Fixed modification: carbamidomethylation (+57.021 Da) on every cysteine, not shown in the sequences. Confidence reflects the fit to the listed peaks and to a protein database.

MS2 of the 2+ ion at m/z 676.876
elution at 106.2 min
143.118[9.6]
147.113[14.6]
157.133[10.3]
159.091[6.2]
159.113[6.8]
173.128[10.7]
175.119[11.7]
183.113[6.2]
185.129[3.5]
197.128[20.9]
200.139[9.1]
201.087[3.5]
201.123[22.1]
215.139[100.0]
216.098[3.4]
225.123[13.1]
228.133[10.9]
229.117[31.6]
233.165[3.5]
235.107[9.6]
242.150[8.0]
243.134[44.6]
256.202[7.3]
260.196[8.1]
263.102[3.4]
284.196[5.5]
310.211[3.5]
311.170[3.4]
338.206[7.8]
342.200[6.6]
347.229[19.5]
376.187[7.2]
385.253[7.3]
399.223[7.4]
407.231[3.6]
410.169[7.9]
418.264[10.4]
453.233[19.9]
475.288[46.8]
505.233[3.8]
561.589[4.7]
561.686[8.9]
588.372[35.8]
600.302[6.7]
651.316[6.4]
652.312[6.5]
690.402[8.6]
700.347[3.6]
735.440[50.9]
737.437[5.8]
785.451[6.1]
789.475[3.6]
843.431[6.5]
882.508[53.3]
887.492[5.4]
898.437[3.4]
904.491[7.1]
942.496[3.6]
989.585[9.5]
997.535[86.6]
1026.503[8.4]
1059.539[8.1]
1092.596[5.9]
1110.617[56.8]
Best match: EIIDFFLGASLK - 0.99
Modified residues: none
Formula: C65H101N13O18
Intensity explained: 73%
Organism: Homo sapiens
Observed mass: 1351.737 Da
Order not shown by the fragments: E1-I2
What each peak is: [(147.113, "y1"), (173.128, "internal SL-CO"), (183.113, "internal SL-H2O"), (201.123, "internal SL"), (215.139, "a2"), (216.098, "internal GAS"), (225.123, "b2-H2O"), (229.117, "internal ID"), (235.107, "internal DF-CO"), (242.150, "internal LGA"), (243.134, "b2"), (260.196, "y2"), (263.102, "internal DF"), (338.206, "b3-H2O"), (342.200, "internal IID"), (347.229, "y3"), (376.187, "internal IDF"), (410.169, "internal DFF"), (418.264, "y4"), (453.233, "b4-H2O"), (475.288, "y5"), (588.372, "y6"), (600.302, "b5-H2O"), (735.440, "y7"), (882.508, "y8"), (997.535, "y9"), (1110.617, "y10")]

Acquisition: The sample was prepared from Homo sapiens. Experimental condition: strain: NB4; material: cells; medium: RPMI-1640; method: label-free nanoLC-MS/MS, Q Exactive, Top10 HCD. MS/MS fragmentation: HCD.